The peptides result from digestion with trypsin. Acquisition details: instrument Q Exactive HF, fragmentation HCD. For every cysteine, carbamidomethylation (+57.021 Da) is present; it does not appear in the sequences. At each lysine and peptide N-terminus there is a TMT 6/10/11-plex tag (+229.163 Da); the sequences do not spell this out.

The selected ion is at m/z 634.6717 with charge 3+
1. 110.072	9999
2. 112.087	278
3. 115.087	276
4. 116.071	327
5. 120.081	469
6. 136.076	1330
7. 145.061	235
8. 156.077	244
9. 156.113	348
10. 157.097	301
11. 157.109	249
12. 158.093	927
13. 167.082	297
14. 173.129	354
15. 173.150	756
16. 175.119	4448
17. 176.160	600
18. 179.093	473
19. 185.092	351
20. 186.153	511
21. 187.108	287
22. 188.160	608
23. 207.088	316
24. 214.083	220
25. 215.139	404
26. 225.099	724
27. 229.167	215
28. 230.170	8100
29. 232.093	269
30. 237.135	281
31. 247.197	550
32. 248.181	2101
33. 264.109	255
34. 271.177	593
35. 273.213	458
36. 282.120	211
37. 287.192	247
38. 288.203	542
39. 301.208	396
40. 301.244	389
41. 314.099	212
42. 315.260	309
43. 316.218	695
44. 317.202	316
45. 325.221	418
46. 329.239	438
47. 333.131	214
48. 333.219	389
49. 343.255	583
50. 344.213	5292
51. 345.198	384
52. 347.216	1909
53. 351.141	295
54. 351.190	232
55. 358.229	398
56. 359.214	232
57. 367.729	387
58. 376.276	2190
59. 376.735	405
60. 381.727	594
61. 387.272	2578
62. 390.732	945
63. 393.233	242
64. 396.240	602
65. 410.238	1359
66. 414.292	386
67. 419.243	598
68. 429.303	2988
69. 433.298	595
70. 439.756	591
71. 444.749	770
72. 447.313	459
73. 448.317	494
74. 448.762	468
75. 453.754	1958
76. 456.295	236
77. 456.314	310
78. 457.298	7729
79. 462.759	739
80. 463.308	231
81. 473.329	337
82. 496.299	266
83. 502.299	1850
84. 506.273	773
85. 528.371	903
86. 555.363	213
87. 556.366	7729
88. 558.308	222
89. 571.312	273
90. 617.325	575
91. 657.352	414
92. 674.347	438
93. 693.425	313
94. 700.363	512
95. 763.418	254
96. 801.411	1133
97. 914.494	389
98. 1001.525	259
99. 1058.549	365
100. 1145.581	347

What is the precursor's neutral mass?
1900.993 Da, found by subtracting 1.00728 from the m/z and multiplying the difference by 3.

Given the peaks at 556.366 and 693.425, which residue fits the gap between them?
It works out to 137.059, which fits histidine (H) (residue mass 137.059).

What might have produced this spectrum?
  NIVHSGSITM(+15.99)DDVIR (99%)

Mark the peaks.
y1 +R (175.119), y2 +I (288.203), y3 +V (387.272), y4 +D (502.299), y5 +D (617.325), b1 +N (344.213), b2 +I (457.298), b3 +V (556.366), b4 +H (693.425), b4++ (347.216), b5++ +S (390.732), b6++ +G (419.243), b7++ +S (462.759), y1-H2O (157.109), y1-NH3 (158.093), y2-NH3 (271.177), y6-CH4SO (700.363), y7-CH4SO (801.411), y8-CH4SO (914.494), y9-CH4SO (1001.525), y10-CH4SO (1058.549), y11-CH4SO (1145.581), b5-H2O++ (381.727), b6-H2O++ (410.238), b7-H2O++ (453.754), a1 (316.218), a2 (429.303), a3 (528.371), int(SG) (145.061), int(HS-H2O) (207.088), int(SGS-H2O) (214.083), int(IT) (215.139), int(HS) (225.099), int(SGS) (232.093), int(VH) (237.135), int(HSG-H2O) (264.109), int(HSG) (282.120), H immonium (110.072), R-NH3 immonium (112.087), tag ion (230.170)

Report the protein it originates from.
60S ribosomal protein L12 (EHUX00137_LOCUS29758, A0A7S3T149), residues 97 to 111; number of other genes with the same peptide: 2.

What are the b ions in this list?
b1, b2, b3, b4, b5, b6 and b7.

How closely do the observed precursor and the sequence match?
The theoretical m/z is 634.6699, which gives an error of +2.8 ppm.

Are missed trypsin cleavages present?
None present.